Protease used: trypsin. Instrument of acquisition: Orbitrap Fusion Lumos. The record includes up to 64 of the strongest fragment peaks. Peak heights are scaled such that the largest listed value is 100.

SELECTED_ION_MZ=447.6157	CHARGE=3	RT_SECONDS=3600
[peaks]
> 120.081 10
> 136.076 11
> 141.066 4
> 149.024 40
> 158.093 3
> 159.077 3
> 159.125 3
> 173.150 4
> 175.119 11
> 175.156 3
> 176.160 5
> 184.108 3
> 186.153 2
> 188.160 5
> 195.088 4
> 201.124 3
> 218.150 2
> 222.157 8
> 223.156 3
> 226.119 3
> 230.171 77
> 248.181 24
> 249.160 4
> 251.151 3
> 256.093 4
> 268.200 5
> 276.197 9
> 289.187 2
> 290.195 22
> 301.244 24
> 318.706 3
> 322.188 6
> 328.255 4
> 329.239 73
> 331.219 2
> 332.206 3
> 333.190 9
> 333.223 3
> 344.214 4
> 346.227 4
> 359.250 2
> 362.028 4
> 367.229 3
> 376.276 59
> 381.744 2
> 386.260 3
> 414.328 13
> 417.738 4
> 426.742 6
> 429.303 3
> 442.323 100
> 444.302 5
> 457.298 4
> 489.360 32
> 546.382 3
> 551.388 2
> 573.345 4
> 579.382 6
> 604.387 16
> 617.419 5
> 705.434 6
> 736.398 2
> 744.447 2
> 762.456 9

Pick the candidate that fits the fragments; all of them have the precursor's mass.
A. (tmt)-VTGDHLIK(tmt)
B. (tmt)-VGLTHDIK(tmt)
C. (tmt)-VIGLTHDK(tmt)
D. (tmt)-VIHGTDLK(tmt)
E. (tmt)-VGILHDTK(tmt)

D ((tmt)-VIHGTDLK(tmt)).

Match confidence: 0.99
Fragment annotation: internal-GT-H2O 141.066, internal-GT 159.077, internal-HG 195.088, internal-IH-CO 223.156, tag ion 230.171, internal-IH 251.151, b3++ 290.195, a1 301.244, b4++ 318.706, b1 329.239, y4-H2O++ 344.214, y1-NH3 359.250, y1 376.276, a2 414.328, b6-H2O++ 417.738, b6++ 426.742, b2 442.323, y2 489.360, a3 551.388, b3 579.382, y3 604.387, y4 705.434, y5-H2O 744.447, y5 762.456